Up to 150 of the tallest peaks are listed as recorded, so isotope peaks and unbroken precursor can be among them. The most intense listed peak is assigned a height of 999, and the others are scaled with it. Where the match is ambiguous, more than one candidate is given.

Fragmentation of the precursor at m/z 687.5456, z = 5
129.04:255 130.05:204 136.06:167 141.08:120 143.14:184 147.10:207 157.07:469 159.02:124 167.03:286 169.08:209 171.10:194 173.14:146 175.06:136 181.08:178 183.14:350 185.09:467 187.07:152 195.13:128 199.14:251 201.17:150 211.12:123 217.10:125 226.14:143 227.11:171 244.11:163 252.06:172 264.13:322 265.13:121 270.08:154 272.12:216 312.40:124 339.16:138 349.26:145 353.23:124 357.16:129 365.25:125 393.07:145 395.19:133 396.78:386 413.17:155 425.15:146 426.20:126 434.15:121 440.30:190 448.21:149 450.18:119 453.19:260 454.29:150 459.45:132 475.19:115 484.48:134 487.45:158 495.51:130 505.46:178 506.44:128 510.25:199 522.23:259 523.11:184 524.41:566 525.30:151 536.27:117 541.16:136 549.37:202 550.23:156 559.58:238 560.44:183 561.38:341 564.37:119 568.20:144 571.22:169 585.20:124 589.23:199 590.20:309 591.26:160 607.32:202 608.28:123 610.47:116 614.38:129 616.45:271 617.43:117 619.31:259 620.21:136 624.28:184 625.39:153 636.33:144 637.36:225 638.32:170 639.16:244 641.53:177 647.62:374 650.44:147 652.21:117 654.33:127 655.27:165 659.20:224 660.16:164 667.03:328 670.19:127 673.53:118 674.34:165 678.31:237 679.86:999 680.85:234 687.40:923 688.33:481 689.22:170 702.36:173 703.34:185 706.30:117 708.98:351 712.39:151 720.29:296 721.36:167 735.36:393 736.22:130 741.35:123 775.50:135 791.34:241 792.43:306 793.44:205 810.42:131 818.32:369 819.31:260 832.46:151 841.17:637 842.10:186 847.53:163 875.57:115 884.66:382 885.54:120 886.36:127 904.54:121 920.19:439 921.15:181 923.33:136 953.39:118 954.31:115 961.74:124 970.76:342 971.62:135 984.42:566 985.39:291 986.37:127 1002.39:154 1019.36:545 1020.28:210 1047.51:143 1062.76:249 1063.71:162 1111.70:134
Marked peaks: none made
Putative peptide: unknown

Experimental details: This one is from Mus musculus. Instrument used: Orbitrap Fusion Lumos. Fragment m/z values are accurate only to about 0.5.